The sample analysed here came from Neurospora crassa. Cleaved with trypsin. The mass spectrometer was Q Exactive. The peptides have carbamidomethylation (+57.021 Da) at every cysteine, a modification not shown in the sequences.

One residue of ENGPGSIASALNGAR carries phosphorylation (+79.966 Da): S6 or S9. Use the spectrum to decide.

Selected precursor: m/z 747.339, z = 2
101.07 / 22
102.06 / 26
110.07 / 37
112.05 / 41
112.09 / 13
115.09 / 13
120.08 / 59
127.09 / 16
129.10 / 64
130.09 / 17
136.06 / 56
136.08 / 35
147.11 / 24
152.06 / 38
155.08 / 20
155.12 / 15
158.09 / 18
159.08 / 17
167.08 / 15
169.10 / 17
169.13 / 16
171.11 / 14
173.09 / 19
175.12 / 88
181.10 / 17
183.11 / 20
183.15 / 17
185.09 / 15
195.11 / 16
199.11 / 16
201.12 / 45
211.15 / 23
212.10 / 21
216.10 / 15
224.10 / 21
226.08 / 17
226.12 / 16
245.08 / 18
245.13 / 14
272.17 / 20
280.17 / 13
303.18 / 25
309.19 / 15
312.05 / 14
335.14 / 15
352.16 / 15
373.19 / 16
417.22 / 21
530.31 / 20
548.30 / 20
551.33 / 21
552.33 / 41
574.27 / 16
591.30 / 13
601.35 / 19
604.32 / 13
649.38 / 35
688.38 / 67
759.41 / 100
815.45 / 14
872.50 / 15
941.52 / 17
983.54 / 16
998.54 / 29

The modification resides on S6; written in full, ENGPGS(ph)IASALNGAR. The ions y7 at 688.38, y8 at 759.41 and y9 at 872.50 fit S6 and not S9.

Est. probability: 99%
Peak assignments: 102.06 = a1, 112.09 = immonium R-NH3, 158.09 = y1-NH3, 175.12 = y1, 212.10 = GPG internal, 216.10 = a2, 226.08 = b2-H2O, 303.18 = y3, 417.22 = y4, 530.31 = y5, 548.30 = y12-H3PO4^2, 601.35 = y6, 688.38 = y7, 759.41 = y8, 872.50 = y9, 941.52 = y10-H3PO4, 998.54 = y11-H3PO4